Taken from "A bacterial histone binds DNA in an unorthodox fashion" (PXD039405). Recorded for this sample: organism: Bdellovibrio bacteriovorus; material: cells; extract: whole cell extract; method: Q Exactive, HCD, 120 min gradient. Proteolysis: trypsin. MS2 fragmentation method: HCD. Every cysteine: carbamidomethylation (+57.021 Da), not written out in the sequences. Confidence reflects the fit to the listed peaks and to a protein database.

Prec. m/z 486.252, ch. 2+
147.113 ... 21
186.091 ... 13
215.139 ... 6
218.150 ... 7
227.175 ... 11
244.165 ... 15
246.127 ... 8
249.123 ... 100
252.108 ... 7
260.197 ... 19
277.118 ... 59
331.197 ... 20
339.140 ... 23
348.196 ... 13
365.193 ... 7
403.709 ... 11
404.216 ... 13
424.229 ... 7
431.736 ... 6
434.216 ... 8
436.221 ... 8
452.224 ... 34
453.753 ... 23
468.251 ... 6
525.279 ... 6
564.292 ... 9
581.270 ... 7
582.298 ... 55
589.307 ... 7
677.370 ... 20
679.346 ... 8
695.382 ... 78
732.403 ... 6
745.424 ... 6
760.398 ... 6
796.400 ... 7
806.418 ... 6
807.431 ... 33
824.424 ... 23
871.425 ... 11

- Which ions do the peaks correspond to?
  147.113 [y1 +K], 244.165 [y2 +P], 331.197 [y3 +S], 468.251 [y4 +H], 525.279 [y5 +G], 582.298 [y6 +G], 695.382 [y7 +L], 348.196 [y7^2+], 824.424 [y8 +E], 277.118 [b2 +FE], 564.292 [y6-H2O], 677.370 [y7-H2O], 806.418 [y8-H2O], 403.709 [y8-H2O^2+], 249.123 [a2], 252.108 [int GGH], 339.140 [int GGHS], 365.193 [int LGGH]

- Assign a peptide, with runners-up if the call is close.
  FELGGHSPK
Probability: 0.99